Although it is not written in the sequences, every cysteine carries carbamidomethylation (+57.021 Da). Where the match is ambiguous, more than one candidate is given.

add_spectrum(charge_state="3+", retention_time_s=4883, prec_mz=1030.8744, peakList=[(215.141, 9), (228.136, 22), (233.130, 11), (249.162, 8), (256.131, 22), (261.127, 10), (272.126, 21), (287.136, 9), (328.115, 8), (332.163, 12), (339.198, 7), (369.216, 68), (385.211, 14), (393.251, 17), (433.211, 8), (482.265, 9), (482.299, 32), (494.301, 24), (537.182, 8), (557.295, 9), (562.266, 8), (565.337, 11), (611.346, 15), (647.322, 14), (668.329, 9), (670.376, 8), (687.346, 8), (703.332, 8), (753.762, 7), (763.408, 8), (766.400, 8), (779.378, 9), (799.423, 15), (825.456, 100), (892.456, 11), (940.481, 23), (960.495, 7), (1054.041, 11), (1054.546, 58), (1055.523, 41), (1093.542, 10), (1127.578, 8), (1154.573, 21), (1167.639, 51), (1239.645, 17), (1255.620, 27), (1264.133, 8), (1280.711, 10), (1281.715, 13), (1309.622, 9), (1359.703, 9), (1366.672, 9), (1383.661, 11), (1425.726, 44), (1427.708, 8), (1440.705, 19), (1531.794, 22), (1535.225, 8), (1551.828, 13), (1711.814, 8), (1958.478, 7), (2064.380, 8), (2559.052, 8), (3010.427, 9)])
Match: (fo)-NIILEEGKEILVGDVGQTVDDPYATFVK, probability 90%
Modified residues: formylation on the N-terminus | Chemical formula: C139H220N32O47 | Theoretical neutral mass: 3089.5809 Da | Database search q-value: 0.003 | Protein match: Cofilin-1 (CFL1, P23528)
Peak assignments: a2+ (228.136), internal PY-CO (233.130), b2+ (256.131), internal PY (261.127), internal VGD (272.126), internal GQT (287.136), internal DDP (328.115), internal PYA (332.163), b3+ (369.216), internal LVGD (385.211), y3+ (393.251), internal PYAT (433.211), b4+ (482.299), y4+ (494.301), y5+ (565.337), b5+ (611.346), y7+ (825.456), y8+ (940.481), b18-NH3++ (960.495), b9+ (1054.546), y9+ (1055.523), y10+ (1154.573), b10+ (1167.639), y11+ (1255.620), b11+ (1280.711), b11+ 13C (1281.715), y12-NH3+ (1366.672), y12+ (1383.661), y13+ (1440.705), b14+ (1551.828), y16+ (1711.814)

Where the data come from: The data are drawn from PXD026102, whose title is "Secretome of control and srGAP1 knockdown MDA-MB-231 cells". Sampled organism(s): Homo sapiens. Sample conditions: strain: MDA-MB-231; material: conditioned medium (secretome); health: breast cancer; time: 48 h conditioning. Protease: trypsin. Spectrometer: Q Exactive HF.